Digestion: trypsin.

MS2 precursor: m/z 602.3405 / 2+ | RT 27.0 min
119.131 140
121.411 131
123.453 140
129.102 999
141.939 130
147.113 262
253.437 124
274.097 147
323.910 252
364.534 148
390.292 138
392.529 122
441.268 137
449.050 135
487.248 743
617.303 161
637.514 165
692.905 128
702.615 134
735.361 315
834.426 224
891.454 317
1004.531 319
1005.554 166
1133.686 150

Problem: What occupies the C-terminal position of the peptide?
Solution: Residue: lysine (K).

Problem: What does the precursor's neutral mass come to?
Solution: Subtract 1.00728 from the m/z and multiply the result by 2: 1202.666 Da.

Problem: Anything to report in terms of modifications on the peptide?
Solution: The answer is no.

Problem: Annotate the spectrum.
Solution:
y1: 147.11
y4: 487.25
y6: 735.36
y7: 834.43
y8: 891.45
y9: 1004.53
y1-H2O: 129.10

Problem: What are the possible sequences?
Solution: KAIGVTFPQDK, probability 99%

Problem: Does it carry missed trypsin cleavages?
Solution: After K1; 1 in total.

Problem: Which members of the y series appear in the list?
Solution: y1, y4, y6, y7, y8 and y9.